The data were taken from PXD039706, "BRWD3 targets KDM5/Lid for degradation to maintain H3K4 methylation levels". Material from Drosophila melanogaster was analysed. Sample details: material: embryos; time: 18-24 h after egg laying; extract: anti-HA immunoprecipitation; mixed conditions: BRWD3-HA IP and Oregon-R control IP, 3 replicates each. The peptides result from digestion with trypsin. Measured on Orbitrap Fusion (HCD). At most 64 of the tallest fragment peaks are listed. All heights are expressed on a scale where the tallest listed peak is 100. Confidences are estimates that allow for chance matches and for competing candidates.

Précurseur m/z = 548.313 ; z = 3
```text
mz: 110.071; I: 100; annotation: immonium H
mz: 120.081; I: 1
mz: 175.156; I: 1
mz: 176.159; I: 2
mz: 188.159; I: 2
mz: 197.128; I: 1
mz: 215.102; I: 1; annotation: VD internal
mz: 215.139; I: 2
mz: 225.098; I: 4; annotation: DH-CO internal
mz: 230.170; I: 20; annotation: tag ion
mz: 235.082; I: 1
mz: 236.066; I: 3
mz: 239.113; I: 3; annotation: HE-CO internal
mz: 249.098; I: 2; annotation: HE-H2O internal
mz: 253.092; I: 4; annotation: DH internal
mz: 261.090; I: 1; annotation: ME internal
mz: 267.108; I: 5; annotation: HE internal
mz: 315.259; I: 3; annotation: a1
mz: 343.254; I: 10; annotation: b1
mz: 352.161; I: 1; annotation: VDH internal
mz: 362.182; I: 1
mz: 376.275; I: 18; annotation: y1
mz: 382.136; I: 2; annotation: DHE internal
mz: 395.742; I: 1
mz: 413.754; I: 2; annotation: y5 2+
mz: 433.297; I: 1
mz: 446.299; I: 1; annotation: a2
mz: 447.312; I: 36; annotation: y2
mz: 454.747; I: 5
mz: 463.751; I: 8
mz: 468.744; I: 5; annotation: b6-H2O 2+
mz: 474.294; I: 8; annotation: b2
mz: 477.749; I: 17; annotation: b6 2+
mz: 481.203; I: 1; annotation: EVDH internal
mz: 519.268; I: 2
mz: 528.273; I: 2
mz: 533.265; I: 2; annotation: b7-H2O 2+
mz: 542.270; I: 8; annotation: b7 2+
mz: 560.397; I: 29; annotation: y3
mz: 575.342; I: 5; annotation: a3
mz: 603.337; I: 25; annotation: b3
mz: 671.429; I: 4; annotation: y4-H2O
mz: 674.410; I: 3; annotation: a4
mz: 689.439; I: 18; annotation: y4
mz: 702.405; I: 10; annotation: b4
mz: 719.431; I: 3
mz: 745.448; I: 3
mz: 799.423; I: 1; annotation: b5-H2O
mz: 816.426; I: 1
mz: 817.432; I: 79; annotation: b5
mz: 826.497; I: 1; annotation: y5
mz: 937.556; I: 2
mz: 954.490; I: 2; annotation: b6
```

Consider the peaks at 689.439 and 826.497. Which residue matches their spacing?
Gap of 137.058 observed, consistent with residue mass 137.059 for histidine (H).

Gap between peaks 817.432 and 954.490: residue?
The two peaks differ by 137.058; this matches histidine (H), residue mass 137.059.

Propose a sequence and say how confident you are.
- (+229.16)-LMEVDHEIAK(+229.16), 0.99

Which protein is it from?
T-complex protein 1 subunit epsilon (CCT5, Q7KKI0), residues 81 to 90 (other genes whose proteins hold it: 1).